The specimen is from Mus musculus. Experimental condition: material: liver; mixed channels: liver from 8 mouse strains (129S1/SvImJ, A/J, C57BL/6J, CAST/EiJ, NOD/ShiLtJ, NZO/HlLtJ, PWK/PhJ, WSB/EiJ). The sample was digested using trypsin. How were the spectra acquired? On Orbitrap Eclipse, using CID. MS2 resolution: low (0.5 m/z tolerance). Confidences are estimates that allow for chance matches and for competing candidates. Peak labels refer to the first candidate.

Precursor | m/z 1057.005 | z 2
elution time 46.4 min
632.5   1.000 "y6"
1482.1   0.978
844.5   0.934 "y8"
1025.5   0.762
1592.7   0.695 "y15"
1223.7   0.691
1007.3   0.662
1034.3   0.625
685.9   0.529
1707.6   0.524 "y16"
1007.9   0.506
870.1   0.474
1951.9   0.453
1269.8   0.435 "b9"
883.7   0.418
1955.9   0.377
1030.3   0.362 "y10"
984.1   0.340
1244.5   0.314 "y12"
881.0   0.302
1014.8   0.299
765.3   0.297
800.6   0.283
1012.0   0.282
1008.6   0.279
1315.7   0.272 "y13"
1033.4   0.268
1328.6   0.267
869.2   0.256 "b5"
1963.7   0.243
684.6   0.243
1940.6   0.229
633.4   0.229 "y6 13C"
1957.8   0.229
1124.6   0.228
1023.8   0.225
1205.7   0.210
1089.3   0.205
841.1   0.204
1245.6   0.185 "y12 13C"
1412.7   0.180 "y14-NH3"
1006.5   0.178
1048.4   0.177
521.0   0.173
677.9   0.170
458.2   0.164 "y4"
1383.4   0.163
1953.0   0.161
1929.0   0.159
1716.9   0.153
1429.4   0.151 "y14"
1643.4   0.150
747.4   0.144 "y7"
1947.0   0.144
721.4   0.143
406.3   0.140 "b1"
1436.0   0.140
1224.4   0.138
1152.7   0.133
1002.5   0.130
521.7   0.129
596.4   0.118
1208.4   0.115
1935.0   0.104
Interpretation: [TMTpro]-TDYNAS[Formyl]VSVPDSSGPER [probable, 90%]
Modifications: a TMTpro tag on the N-terminus and formylation on S6
Chemical formula: C82[13C]7H138N22[15N]2O35
Theoretical neutral mass: 2111.9932 Da
Backbone bonds with an ion: 10 of 16
Protein match: Heterogeneous nuclear ribonucleoprotein K (Hnrnpk, P61979)
Protein positions: 70-86
Residues whose order the peaks leave open: S6-V7, S8-V9, G14-R17